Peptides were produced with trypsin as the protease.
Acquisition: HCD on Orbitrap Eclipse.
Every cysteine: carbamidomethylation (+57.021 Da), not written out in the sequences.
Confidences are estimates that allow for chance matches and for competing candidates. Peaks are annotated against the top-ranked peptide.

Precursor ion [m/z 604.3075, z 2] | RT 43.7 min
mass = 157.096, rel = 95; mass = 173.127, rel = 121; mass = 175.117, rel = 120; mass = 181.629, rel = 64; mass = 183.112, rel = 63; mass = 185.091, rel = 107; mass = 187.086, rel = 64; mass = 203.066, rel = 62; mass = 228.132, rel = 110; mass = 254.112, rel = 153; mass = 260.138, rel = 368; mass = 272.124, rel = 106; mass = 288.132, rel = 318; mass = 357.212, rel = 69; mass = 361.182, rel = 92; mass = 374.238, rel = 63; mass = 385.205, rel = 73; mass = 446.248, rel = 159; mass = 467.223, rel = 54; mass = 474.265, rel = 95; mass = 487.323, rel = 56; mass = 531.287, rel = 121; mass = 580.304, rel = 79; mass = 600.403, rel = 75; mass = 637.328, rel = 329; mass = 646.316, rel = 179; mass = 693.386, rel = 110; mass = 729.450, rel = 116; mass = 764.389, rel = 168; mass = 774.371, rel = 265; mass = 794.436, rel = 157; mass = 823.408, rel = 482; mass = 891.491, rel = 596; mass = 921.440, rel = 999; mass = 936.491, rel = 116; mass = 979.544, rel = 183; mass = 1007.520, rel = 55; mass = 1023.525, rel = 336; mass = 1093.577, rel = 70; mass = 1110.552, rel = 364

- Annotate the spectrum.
  y1: 175.117
y3: 361.182
y4: 474.265
y5: 637.328
y6: 823.408
y7: 936.491
y8: 1023.525
y9: 1110.552
b2: 185.091
b3: 272.124
b4: 385.205
b3-H2O: 254.112
a2: 157.096
a4: 357.212

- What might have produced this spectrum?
  PSSLWYIGER
Confidence: firm

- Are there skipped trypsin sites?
  No site was missed.

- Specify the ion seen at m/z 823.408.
  m/z 823.408 is due to y6, that is, the last 6 residues (WYIGER), charge 1+.

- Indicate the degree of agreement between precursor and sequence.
  Error -2.4 ppm vs. calculated m/z 604.3089.

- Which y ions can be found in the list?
  y1, y3, y4, y5, y6, y7, y8 and y9.